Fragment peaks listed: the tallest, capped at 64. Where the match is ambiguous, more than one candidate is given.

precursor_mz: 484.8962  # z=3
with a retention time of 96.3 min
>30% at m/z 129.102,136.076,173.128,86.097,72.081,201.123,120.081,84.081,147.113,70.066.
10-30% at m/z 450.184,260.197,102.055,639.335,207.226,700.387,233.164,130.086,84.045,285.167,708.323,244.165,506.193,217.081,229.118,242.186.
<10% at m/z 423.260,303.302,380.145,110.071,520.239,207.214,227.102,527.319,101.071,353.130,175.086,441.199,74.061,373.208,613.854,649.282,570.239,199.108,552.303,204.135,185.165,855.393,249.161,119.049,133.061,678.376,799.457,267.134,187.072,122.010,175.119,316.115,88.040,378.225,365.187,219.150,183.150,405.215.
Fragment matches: 129.102 y1-H2O, 173.128 a2, 86.097 immonium L/I, 72.081 immonium V, 201.123 b2, 84.081 immonium K-NH3, 147.113 y1, 70.066 immonium P, 450.184 y4, 102.055 immonium E, 130.086 y1-NH3, 84.045 immonium E-H2O, 506.193 y9++, 217.081 y4-NH3++, 353.130 y3, 74.061 y1++, 570.239 y10++, 204.135 y2
Match: TVIKPESC[+45.9877]VPC[+45.9877]GK [very high]
Modifications: methylthio (MMTS) blocking on C8 and methylthio (MMTS) blocking on C11
Explained intensity: 54%
Precursor neutral mass: 1451.667 Da
Apparently also in the isolation window: KFEDEYSEYLK [z=3] - 260.197 y2, 405.215 b3, 423.260 y3, 520.239 b4, 552.303 y4, 639.335 y5, 649.282 b5

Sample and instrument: The sample originates from Mus musculus. Peptides were generated by digestion with trypsin. Dissociation method: HCD.